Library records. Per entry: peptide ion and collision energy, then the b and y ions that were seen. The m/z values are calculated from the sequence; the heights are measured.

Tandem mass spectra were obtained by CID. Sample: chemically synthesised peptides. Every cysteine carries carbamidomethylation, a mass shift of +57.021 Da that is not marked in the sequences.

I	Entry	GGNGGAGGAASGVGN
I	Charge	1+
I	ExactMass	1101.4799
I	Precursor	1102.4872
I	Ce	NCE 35
504.241 [208] [y6] | 575.278 [208] [y7] |
599.253 [417] [b9] | 632.300 [1459] [y8] |
670.290 [1875] [b10] | 689.321 [3332] [y9] |
757.322 [1875] [b11] | 760.358 [1459] [y10] |
814.344 [1250] [b12] | 817.380 [1459] [y11] |
874.401 [3125] [y12] | 913.412 [9999] [b13] |
970.434 [3750] [b14] | 988.444 [1875] [y13]
END

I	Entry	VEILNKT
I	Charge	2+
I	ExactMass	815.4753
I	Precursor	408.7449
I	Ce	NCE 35
120.066 [400] [y1] | 229.118 [6298] [b2] |
248.160 [300] [y2] | 294.689 [300] [y5++] |
342.202 [1500] [b3] | 349.216 [1100] [b6++] |
359.211 [100] [y6++] | 362.203 [1200] [y3] |
455.286 [600] [b4] | 475.287 [2900] [y4] |
569.329 [500] [b5] | 588.372 [9999] [y5] |
697.424 [2099] [b6] | 717.414 [700] [y6]
END

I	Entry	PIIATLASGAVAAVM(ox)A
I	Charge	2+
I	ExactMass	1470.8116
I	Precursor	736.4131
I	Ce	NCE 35
237.090 [3077] [y2] | 336.159 [3077] [y3] |
407.196 [2307] [y4] | 478.233 [5384] [y5] |
577.301 [4615] [y6] | 609.397 [3077] [b6] |
648.339 [769] [y7] | 680.434 [3845] [b7] |
705.360 [4615] [y8] | 767.466 [2307] [b8] |
792.392 [3077] [y9] | 824.488 [769] [b9] |
863.429 [2307] [y10] | 895.525 [6154] [b10] |
976.513 [1539] [y11] | 994.593 [9999] [b11] |
1065.630 [5384] [b12] | 1136.667 [5384] [b13] |
1235.736 [7689] [b14]
END

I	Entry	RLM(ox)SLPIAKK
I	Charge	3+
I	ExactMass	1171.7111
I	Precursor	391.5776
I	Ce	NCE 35
147.113 [200] [y1] | 209.118 [200] [b3++] |
252.634 [1899] [b4++] | 270.192 [1600] [b2] |
278.694 [5898] [y5++] | 309.176 [1000] [b5++] |
346.245 [800] [y3] | 357.702 [400] [b6++] |
417.228 [600] [b3] | 459.329 [700] [y4] |
504.260 [5600] [b4] | 556.382 [9999] [y5] |
617.344 [2900] [b5]
END

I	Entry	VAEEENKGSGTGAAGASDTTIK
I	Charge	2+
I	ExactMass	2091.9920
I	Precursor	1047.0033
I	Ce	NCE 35
361.245 [200] [y3] | 429.198 [100] [b4] |
462.292 [2400] [y4] | 558.241 [400] [b5] |
577.319 [600] [y5] | 647.318 [100] [y15++] |
664.351 [1200] [y6] | 672.284 [800] [b6] |
711.365 [200] [y16++] | 715.331 [200] [b16++] |
735.388 [900] [y7] | 758.847 [200] [b17++] |
768.387 [1300] [y17++] | 792.410 [3200] [y8] |
800.378 [1200] [b7] | 816.361 [200] [b18++] |
832.908 [800] [y18++] | 857.400 [1300] [b8] |
863.447 [2700] [y9] | 866.885 [200] [b19++] |
897.429 [2600] [y19++] | 917.409 [200] [b20++] |
934.484 [700] [y10] | 944.432 [1800] [b9] |
961.951 [1200] [y20++] | 973.951 [300] [b21++] |
991.505 [3100] [y11] | 997.469 [1100] [y21++] |
1001.453 [800] [b10] | 1092.553 [900] [y12] |
1102.501 [1000] [b11] | 1149.575 [2900] [y13] |
1159.523 [300] [b12] | 1230.560 [900] [b13] |
1236.607 [2500] [y14] | 1293.628 [9999] [y15] |
1301.597 [1400] [b14] | 1358.618 [400] [b15] |
1421.723 [1400] [y16] | 1429.655 [1100] [b16] |
1516.687 [400] [b17] | 1535.766 [1200] [y17] |
1631.714 [3401] [b18] | 1664.809 [400] [y18] |
1732.762 [200] [b19] | 1793.851 [100] [y19] |
1833.810 [300] [b20] | 1946.894 [300] [b21]
END